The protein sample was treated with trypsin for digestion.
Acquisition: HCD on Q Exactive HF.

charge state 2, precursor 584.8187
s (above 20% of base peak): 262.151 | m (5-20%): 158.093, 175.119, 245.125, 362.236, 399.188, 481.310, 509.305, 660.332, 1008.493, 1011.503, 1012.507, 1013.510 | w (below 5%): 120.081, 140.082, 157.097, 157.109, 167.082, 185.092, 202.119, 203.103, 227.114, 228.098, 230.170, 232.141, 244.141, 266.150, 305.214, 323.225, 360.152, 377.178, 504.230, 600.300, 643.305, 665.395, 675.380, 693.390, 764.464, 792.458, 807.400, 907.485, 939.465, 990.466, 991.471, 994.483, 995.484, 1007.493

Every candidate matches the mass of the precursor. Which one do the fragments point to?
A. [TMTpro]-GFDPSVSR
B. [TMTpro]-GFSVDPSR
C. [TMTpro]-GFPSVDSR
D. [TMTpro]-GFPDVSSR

C, that is, [TMTpro]-GFPSVDSR. Per candidate, the matched b and y ions number 7 for A, 7 for B, 10 for C and 7 for D.

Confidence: 99%
Ions assigned: F immonium (120.081) | internal-PS-CO (157.097) | y1-H2O+ (157.109) | y1-NH3+ (158.093) | internal-PS-H2O (167.082) | y1+ (175.119) | internal-PS (185.092) | y2-H2O+ (244.141) | y2-NH3+ (245.125) | y2+ (262.151) | whole tag (305.214) | y3-NH3+ (360.152) | b1+ (362.236) | y3+ (377.178) | internal-PSVD (399.188) | a2+ (481.310) | b2+ (509.305) | y6-NH3+ (643.305) | y6+ (660.332) | a4+ (665.395) | b4-H2O+ (675.380) | b4+ (693.390) | a5+ (764.464) | b5+ (792.458) | y7+ (807.400) | b6+ (907.485)